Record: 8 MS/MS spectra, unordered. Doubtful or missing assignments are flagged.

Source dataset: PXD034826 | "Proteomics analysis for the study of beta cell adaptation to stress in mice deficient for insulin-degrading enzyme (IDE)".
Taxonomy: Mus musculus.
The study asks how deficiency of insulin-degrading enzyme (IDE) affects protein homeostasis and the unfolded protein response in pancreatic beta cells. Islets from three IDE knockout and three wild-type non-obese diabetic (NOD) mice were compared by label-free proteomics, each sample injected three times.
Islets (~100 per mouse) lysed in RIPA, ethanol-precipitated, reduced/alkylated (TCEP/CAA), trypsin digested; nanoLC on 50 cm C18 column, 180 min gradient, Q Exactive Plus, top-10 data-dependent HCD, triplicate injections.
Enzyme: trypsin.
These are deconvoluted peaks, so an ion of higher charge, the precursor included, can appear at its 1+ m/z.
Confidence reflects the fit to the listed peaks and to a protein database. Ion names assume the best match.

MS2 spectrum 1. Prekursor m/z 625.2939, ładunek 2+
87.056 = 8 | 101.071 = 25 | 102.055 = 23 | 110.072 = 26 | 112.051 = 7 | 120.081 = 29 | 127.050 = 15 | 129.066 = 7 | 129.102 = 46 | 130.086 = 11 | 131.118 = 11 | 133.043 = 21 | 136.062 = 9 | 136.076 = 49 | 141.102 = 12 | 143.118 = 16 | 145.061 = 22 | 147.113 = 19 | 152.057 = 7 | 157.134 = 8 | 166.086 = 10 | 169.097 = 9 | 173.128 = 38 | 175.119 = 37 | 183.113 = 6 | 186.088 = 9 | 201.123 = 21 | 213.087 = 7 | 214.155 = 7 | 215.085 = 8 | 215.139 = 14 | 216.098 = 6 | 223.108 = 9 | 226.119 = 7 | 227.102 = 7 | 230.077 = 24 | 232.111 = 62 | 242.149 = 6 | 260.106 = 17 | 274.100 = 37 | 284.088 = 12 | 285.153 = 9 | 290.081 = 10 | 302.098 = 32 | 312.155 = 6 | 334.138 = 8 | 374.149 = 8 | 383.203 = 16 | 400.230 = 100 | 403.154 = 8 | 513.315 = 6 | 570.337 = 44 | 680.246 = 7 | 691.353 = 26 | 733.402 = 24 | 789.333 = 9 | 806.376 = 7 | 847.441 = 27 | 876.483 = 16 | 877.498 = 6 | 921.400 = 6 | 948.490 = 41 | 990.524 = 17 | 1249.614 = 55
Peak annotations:
m/z 175.119: y1
m/z 400.230: y3
m/z 513.315: y4
m/z 570.337: y5
m/z 733.402: y6
m/z 847.441: y7
m/z 948.490: y8
m/z 302.098: b2
m/z 680.246: b5
m/z 383.203: y3-NH3
m/z 284.088: b2-H2O
m/z 145.061: a1
m/z 87.056: Imm-N
m/z 101.071: Imm-Q
m/z 102.055: Imm-E
m/z 136.076: Imm-Y
Suggested sequence: (cam)-DETNYGIPQR (confidence 0.55) or D(cam)ETNYGIPQR (confidence 0.10) or DE(cam)TNYGIPQR (confidence 0.10) or anything else (confidence 0.25)
Too few site-determining ions to place the modification firmly.

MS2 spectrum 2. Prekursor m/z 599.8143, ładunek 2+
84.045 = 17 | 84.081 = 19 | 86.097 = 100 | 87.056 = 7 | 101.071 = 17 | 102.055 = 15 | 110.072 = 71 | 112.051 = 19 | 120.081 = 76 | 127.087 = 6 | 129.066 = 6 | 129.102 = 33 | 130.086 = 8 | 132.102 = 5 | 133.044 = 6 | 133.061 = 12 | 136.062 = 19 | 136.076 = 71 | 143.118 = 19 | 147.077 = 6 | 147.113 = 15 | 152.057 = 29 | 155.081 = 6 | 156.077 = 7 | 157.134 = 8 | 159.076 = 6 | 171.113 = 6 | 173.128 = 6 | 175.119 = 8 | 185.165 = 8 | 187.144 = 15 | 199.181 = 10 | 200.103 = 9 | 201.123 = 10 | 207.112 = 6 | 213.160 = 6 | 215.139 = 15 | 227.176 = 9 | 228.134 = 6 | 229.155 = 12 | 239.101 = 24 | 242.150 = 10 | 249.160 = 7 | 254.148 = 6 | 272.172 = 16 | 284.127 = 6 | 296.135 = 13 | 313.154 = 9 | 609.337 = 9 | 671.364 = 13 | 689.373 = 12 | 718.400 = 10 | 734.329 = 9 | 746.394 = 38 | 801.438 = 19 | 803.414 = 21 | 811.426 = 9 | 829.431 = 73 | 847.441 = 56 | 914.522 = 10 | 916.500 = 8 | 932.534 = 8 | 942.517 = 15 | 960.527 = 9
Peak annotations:
m/z 239.101: y2
m/z 159.076: b2
m/z 296.135: b3
m/z 609.337: b6
m/z 746.394: b7
m/z 847.441: b8
m/z 960.527: b9
m/z 829.431: b8-H2O
m/z 942.517: b9-H2O
m/z 718.400: a7
m/z 932.534: a9
m/z 173.128: int(SL-CO)
m/z 187.144: int(TL-CO)
m/z 199.181: int(LL-CO)
m/z 201.123: int(SL)
m/z 215.139: int(TL)
m/z 227.176: int(LL)
m/z 86.097: Imm-L/I
m/z 110.072: Imm-H
m/z 136.076: Imm-Y
Suggested sequence: TGHSLLHTLYG (confidence 0.99)
Modified residues: none
Theoretical neutral mass: 1197.6142 Da
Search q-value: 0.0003
Protein: Succinate dehydrogenase [ubiquinone] flavoprotein subunit, mitochondrial (Sdha, Q8K2B3)
Position in protein: 196-206

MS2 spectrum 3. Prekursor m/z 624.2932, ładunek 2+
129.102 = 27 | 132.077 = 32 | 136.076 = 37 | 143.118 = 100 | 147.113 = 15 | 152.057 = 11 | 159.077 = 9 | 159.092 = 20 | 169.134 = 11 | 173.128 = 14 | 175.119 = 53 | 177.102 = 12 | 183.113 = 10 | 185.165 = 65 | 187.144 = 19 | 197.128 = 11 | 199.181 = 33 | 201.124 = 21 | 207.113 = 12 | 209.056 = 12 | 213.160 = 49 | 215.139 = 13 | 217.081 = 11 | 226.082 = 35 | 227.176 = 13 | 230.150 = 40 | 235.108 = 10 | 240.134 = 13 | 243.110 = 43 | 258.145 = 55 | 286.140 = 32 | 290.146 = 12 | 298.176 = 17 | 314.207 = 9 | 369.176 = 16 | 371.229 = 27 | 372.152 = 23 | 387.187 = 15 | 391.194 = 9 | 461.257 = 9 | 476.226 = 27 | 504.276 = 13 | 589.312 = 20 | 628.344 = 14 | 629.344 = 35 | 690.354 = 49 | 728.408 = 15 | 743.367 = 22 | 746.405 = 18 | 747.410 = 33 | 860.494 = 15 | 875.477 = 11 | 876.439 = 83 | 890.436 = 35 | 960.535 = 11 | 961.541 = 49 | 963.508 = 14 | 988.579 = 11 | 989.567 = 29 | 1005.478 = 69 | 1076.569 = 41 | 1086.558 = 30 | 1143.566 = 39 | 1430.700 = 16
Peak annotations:
m/z 175.119: y1
m/z 290.146: y2
m/z 476.226: y3
m/z 589.312: y4
m/z 690.354: y5
m/z 876.439: y6
m/z 1005.478: y7
m/z 243.110: b2
m/z 372.152: b3
m/z 226.082: b2-NH3
m/z 159.092: Imm-W
Suggested sequence: NQEWTLWDR (confidence 0.99)
Modified residues: none
Theoretical neutral mass: 1246.5731 Da
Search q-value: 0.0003
Protein: Ubiquitin-like modifier-activating enzyme 1 (Uba1, Q02053)
Position in protein: 949-957

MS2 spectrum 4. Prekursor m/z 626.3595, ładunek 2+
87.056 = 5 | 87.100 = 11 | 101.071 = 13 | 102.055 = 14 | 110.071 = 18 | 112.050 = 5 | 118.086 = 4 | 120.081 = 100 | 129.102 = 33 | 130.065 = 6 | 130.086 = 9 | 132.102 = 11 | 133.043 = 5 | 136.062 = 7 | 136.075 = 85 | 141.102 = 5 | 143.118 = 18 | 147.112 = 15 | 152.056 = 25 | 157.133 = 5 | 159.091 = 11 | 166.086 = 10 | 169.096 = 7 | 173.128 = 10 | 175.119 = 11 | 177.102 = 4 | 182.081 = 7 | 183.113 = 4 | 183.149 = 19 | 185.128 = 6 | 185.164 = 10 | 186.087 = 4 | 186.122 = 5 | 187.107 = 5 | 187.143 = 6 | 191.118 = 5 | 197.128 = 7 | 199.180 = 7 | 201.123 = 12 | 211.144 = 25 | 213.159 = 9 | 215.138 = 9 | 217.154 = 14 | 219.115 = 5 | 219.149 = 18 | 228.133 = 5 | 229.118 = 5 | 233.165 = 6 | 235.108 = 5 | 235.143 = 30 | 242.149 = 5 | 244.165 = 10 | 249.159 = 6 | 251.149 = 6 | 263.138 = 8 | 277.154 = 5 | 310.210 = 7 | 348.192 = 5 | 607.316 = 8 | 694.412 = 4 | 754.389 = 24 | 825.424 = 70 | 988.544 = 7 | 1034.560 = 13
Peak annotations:
m/z 118.086: y1
m/z 217.154: y2
m/z 251.149: b2
m/z 607.316: b5
m/z 754.389: b6
m/z 825.424: b7
m/z 310.210: int(PLV)
m/z 101.071: Imm-Q
m/z 110.071: Imm-H
m/z 120.081: Imm-F
Suggested sequence: HLQDLFAPLVV (confidence 0.99)
Modified residues: none
Theoretical neutral mass: 1250.7023 Da
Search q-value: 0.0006
Protein: Calcium-dependent secretion activator 1 (Cadps, Q80TJ1)
Position in protein: 974-984

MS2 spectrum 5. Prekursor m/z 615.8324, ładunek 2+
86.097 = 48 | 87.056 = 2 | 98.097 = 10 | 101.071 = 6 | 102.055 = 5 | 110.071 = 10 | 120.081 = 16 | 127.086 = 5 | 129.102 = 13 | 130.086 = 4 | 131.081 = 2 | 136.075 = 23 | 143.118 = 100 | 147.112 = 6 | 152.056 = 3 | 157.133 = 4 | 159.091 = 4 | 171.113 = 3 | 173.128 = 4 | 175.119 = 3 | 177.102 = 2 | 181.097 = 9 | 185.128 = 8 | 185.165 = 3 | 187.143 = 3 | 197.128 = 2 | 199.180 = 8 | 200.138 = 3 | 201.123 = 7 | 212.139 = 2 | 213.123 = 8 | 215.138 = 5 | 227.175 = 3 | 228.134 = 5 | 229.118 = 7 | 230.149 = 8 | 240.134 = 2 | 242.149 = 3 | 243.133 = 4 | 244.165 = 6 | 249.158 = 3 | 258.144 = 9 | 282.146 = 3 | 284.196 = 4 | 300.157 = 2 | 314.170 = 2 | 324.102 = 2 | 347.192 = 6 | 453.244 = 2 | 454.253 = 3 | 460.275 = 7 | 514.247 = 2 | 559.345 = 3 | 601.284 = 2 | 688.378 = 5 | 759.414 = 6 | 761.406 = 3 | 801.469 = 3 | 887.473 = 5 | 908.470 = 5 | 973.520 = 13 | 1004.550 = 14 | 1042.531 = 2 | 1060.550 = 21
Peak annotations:
m/z 147.112: y1
m/z 347.192: y3
m/z 460.275: y4
m/z 559.345: y5
m/z 801.469: y7
m/z 973.520: y9
m/z 1060.550: y10
m/z 171.113: b1
m/z 258.144: b2
m/z 129.102: y1-H2O
m/z 130.086: y1-NH3
m/z 1042.531: y10-H2O
m/z 240.134: b2-H2O
m/z 143.118: a1
m/z 230.149: a2
m/z 157.133: int(LA-CO)
m/z 185.128: int(LA)
m/z 201.123: int(DL-CO)
m/z 215.138: int(LE-CO)
m/z 229.118: int(DL)
m/z 243.133: int(LE)
m/z 284.196: int(VLA)
m/z 314.170: int(LAE)
m/z 86.097: Imm-L/I
m/z 102.055: Imm-E
Suggested sequence: (cam)-ISGDLEVLAEK (confidence 0.85) or anything else (confidence 0.15)
Modified residues: carbamidomethylation on the N-terminus
Theoretical neutral mass: 1229.6503 Da
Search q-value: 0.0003

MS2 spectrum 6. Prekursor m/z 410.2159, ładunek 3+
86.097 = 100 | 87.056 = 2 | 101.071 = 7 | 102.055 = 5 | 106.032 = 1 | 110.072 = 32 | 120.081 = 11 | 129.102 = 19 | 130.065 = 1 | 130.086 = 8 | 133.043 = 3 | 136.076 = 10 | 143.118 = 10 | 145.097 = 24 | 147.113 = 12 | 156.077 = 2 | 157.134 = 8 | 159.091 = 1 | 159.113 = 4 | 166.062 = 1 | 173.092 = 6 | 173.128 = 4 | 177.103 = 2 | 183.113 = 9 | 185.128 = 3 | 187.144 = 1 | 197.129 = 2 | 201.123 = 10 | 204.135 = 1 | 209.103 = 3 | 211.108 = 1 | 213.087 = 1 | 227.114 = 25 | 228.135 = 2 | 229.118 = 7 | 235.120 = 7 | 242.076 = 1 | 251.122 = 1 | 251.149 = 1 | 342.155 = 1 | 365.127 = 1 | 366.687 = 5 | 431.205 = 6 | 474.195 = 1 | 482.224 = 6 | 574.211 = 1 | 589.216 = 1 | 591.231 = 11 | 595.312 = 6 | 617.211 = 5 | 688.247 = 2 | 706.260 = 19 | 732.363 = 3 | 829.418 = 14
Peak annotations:
m/z 147.113: y1
m/z 482.224: y4
m/z 595.312: y5
m/z 732.363: y6
m/z 366.687: y6 2+
m/z 829.418: y7
m/z 173.092: b2
m/z 129.102: y1-H2O
m/z 130.086: y1-NH3
m/z 145.097: a2
m/z 157.134: int(AL-CO)
m/z 185.128: int(AL)
m/z 228.135: int(LN)
m/z 235.120: int(PH)
m/z 251.149: int(HI)
m/z 86.097: Imm-L/I
m/z 87.056: Imm-N
m/z 110.072: Imm-H
m/z 136.076: Imm-Y
Suggested sequence: TALNPHIGYDK (confidence 0.99)
Modified residues: none
Theoretical neutral mass: 1227.6248 Da
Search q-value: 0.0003

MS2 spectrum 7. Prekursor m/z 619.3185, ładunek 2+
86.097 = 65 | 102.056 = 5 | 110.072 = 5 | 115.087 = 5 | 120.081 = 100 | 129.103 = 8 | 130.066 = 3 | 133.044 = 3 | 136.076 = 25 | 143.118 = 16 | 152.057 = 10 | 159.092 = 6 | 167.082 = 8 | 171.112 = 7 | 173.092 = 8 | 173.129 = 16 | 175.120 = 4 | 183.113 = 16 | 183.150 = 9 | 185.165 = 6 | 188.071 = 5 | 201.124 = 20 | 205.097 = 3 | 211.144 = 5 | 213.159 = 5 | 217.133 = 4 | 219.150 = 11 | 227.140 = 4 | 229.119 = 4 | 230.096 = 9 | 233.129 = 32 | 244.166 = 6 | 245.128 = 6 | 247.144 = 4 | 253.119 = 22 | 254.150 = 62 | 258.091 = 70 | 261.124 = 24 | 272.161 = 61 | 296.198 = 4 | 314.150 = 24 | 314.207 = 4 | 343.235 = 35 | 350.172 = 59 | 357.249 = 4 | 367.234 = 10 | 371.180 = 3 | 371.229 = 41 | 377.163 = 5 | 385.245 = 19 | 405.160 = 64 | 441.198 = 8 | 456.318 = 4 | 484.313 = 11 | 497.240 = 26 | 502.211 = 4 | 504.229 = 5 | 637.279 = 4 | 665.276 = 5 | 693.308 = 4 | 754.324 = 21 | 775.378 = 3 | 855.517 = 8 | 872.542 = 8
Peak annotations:
m/z 253.119: y2
m/z 350.172: y3
m/z 497.240: y4
m/z 754.324: y6
m/z 201.124: b2
m/z 272.161: b3
m/z 371.229: b4
m/z 484.313: b5
m/z 183.113: b2-H2O
m/z 254.150: b3-H2O
m/z 173.129: a2
m/z 244.166: a3
m/z 343.235: a4
m/z 456.318: a5
m/z 143.118: int(AV-CO)
m/z 171.112: int(AV)
m/z 173.092: int(TA)
m/z 183.150: int(IP-CO)
m/z 185.165: int(VI-CO)
m/z 211.144: int(IP)
m/z 213.159: int(VI)
m/z 217.133: int(FP-CO)
m/z 230.096: int(PC(cam)-CO)
m/z 233.129: int(PY-CO)
m/z 245.128: int(FP)
m/z 258.091: int(PC(cam))
m/z 261.124: int(PY)
m/z 385.245: int(TAVI)
m/z 405.160: int(PC(cam)F)
m/z 502.211: int(PC(cam)FP)
m/z 665.276: int(PC(cam)FPY)
m/z 86.097: Imm-L/I
m/z 120.081: Imm-F
m/z 133.044: Imm-C(cam)
m/z 136.076: Imm-Y
Suggested sequence: VTAVIPC(cam)FPYA (confidence 0.99)
Modified residues: carbamidomethylation on C7
Theoretical neutral mass: 1236.6213 Da
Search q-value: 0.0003

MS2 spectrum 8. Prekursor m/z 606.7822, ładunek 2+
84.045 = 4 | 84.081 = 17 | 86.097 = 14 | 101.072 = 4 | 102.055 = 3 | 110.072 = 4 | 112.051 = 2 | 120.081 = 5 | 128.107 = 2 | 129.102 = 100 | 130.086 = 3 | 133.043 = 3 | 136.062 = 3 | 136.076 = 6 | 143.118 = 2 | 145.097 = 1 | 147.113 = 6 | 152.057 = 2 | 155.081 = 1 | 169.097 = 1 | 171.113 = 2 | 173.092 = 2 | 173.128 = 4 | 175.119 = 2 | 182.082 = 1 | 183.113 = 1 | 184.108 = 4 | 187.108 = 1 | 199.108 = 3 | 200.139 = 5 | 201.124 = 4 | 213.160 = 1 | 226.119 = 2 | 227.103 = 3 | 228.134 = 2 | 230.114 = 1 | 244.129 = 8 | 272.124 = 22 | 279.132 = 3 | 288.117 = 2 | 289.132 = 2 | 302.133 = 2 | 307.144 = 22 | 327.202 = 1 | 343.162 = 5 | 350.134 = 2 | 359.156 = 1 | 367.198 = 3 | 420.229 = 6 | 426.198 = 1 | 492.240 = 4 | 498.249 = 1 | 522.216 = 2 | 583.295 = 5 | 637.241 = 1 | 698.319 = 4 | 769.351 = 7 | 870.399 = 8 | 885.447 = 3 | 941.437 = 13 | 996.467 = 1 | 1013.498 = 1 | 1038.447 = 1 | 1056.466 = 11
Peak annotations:
m/z 147.113: y1
m/z 307.144: y2
m/z 420.229: y3
m/z 583.295: y4
m/z 698.319: y5
m/z 769.351: y6
m/z 870.399: y7
m/z 941.437: y8
m/z 1056.466: y9
m/z 272.124: b2
m/z 343.162: b3
m/z 130.086: y1-NH3
m/z 289.132: y2-H2O
m/z 1038.447: y9-H2O
m/z 426.198: b4-H2O
m/z 129.102: a1
m/z 244.129: a2
m/z 145.097: int(AT-CO)
m/z 155.081: int(AT-H2O)
m/z 173.092: int(AT)
m/z 288.117: int(DAT)
m/z 350.134: int(ADY)
m/z 359.156: int(DATA)
m/z 84.081: Imm-K-NH3
m/z 86.097: Imm-L/I
m/z 133.043: Imm-C(cam)
m/z 136.076: Imm-Y
Suggested sequence: (cam)-VDATADYIC(cam)K (confidence 0.85) or anything else (confidence 0.15)
Modified residues: carbamidomethylation on the N-terminus and carbamidomethylation on C9
Theoretical neutral mass: 1211.5492 Da
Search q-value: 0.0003
Protein: ATP-citrate synthase (Acly, Q91V92)
Position in protein: 221-230